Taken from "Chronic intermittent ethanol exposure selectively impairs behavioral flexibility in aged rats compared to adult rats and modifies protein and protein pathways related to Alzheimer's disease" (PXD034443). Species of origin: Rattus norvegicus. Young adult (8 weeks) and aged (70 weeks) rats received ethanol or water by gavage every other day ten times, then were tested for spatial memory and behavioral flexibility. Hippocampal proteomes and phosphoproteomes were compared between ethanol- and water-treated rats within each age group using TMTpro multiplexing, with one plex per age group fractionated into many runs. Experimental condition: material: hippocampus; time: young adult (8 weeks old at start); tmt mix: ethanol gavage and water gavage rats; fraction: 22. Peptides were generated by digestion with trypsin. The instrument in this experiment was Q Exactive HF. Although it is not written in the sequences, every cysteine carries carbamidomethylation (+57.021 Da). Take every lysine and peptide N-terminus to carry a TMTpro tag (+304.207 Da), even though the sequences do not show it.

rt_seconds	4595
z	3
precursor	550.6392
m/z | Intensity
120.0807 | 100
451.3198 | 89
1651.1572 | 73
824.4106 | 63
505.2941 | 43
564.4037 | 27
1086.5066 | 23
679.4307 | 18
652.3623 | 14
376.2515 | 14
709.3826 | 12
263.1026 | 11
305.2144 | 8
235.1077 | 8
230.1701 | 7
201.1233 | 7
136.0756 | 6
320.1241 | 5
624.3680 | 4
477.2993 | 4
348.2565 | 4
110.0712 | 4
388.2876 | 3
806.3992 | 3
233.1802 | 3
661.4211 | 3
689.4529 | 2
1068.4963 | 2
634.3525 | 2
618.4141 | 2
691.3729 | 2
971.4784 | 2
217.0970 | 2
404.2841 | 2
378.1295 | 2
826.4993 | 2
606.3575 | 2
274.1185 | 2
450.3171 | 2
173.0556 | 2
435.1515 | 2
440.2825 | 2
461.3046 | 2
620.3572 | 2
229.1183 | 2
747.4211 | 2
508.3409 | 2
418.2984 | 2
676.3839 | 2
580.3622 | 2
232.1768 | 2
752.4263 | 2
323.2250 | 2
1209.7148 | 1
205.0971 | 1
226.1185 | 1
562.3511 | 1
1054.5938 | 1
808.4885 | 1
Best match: AEFGDFDIK [almost certain]
Modified residues: only the fixed ones; Calculated monoisotopic mass: 1648.8958 Da; Precursor error: +0.0 ppm; Matched intensity: 78%; From protein: PHD finger protein 6 (Phf6, A6KUK6); Taxon: Rattus norvegicus; Measured neutral mass: 1648.896 Da; Order not shown by the fragments: none
Ion assignments: 120.0807 [F immonium] | 173.0556 [int(GD)] | 201.1233 [int(DI-CO)] | 205.0971 [int(FG)] | 229.1183 [int(DI)] | 235.1077 [int(DF-CO)] | 263.1026 [int(DF)] | 305.2144 [intact tag] | 320.1241 [int(FGD)] | 348.2565 [a1] | 376.2515 [b1] | 378.1295 [int(DFD)] | 435.1515 [int(GDFD)] | 451.3198 [y1] | 477.2993 [a2] | 505.2941 [b2] | 564.4037 [y2] | 624.3680 [a3] | 634.3525 [b3-H2O] | 652.3623 [b3] | 661.4211 [y3-H2O] | 679.4307 [y3] | 691.3729 [b4-H2O] | 709.3826 [b4] | 806.3992 [b5-H2O] | 808.4885 [y4-H2O] | 824.4106 [b5] | 826.4993 [y4] | 971.4784 [b6] | 1068.4963 [b7-H2O] | 1086.5066 [b7]